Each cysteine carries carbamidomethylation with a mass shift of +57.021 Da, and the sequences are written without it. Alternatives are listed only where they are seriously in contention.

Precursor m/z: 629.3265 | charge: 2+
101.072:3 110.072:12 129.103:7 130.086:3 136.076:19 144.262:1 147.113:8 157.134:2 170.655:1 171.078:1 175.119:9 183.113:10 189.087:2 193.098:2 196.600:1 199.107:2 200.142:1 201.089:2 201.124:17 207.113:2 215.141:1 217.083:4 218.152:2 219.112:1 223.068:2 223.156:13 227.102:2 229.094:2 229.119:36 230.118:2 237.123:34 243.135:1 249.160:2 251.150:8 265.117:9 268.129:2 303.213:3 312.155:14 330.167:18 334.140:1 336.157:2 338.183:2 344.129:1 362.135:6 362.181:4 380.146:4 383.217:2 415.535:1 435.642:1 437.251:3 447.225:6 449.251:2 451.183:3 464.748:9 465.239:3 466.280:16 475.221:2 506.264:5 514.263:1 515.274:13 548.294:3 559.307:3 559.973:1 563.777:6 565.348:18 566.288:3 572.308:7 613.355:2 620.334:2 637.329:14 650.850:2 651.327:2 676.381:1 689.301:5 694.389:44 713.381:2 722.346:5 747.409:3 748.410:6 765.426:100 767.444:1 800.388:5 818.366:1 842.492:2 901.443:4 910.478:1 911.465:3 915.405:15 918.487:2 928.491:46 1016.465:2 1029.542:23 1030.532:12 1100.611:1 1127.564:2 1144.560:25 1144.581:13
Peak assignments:
- 147.113: y(1) +K
- 303.213: y(2) +R
- 466.280: y(3) +Y
- 565.348: y(4) +V
- 694.389: y(5) +E
- 765.426: y(6) +A
- 383.217: y(6)++
- 928.491: y(7) +Y
- 464.748: y(7)++
- 1029.542: y(8) +T
- 515.274: y(8)++
- 1144.560: y(9) +D
- 229.119: b(2) +LD
- 330.167: b(3) +T
- 129.103: y(1)-H2O
- 130.086: y(1)-NH3
- 449.251: y(3)-NH3
- 676.381: y(5)-H2O
- 747.409: y(6)-H2O
- 748.410: y(6)-NH3
- 910.478: y(7)-H2O
- 911.465: y(7)-NH3
- 506.264: y(8)-H2O++
- 563.777: y(9)-H2O++
- 312.155: b(3)-H2O
- 475.221: b(4)-H2O
- 201.124: a(2)
- 189.087: int(DT-CO)
- 201.089: int(AE)
- 217.083: int(DT)
- 237.123: int(TY-CO)
- 265.117: int(TY)
- 336.157: int(TYA)
- 362.135: int(DTY-H2O)
- 380.146: int(DTY)
- 451.183: int(DTYA)
- 136.076: Y immonium
Best match: LDTYAEVYRK [99%]
Chemical formula: C57H88N14O18; Calculated monoisotopic mass: 1256.6401 Da; Mass error: -1.3 ppm; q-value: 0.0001

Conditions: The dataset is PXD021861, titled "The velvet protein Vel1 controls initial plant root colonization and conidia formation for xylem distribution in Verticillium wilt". Sample origin: Verticillium dahliae JR2. Conditions of this sample: strain: JR2; material: mycelium; medium: potato dextrose medium; time: 72 h growth; extract: GFP-Trap affinity pull-down. Protease used: trypsin. The instrument used was Q Exactive HF. Where isotope peaks gave a fragment's charge, it was converted to its singly charged m/z.